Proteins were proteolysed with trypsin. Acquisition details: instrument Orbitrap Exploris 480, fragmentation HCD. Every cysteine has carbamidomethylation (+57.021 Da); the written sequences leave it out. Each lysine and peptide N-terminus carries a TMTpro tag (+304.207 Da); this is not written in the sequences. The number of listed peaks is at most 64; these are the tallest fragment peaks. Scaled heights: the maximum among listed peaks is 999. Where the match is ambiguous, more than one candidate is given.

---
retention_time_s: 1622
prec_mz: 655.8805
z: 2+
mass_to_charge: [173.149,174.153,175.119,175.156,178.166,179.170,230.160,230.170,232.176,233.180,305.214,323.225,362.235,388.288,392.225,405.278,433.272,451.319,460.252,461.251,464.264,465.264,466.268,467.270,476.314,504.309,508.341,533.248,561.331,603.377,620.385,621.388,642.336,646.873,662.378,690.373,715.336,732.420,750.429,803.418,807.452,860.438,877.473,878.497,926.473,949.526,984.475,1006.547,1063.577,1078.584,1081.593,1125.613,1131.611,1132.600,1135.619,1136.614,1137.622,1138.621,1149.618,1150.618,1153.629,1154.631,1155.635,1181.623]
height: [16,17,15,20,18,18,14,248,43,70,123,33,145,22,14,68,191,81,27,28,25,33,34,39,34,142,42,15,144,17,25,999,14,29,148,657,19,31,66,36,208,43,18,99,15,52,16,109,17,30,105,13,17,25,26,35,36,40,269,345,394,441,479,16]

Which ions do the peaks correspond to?
451.319 y1 +K, 508.341 y2 +G, 621.388 y3 +P[+15.9949], 750.429 y4 +E, 807.452 y5 +G, 878.497 y6 +A, 949.526 y7 +A, 362.235 b1 +G, 433.272 b2 +A, 504.309 b3 +A, 561.331 b4 +G, 690.373 b5 +E, 803.418 b6 +P[+15.9949], 860.438 b7 +G, 603.377 y3-H2O, 732.420 y4-H2O, 405.278 a2, 476.314 a3, 662.378 a5, 646.873 prec-H2O(2+), 305.214 whole tag

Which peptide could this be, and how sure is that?
GAAGEP[+15.9949]GK (confidence 90%)

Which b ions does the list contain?
b1, b2, b3, b4, b5, b6 and b7.